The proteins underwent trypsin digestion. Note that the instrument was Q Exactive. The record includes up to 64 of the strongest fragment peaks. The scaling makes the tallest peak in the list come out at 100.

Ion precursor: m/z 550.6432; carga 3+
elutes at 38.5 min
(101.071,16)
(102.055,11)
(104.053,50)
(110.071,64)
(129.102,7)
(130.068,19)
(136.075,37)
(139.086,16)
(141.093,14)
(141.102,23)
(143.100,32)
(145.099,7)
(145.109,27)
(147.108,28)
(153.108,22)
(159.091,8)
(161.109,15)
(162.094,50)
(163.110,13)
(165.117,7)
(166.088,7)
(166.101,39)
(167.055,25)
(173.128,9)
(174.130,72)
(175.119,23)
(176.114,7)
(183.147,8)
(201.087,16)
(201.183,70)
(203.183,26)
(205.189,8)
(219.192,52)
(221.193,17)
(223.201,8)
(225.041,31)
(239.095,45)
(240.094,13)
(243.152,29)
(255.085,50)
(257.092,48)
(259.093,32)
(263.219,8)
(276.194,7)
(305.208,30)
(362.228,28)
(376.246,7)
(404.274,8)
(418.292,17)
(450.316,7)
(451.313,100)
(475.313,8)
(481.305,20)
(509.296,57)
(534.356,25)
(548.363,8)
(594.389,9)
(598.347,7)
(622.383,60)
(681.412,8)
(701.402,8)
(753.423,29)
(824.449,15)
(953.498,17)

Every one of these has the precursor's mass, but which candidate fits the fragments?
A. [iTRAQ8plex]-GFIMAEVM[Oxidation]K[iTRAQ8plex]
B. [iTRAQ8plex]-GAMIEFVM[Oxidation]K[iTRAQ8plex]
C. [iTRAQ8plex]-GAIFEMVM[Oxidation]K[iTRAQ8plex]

Result: A, [iTRAQ8plex]-GFIMAEVM[Oxidation]K[iTRAQ8plex]. Count the b and y ions that match: 8 for A, 4 for B and 4 for C.

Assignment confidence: confident
Peak identities: immonium E = 102.055; immonium M = 104.053; intact tag = 305.208; b(1) = 362.228; y(1) = 451.313; a(2) = 481.305; b(2) = 509.296; a(3) = 594.389; y(2) = 598.347; b(3) = 622.383; b(4) = 753.423; b(5) = 824.449; b(6) = 953.498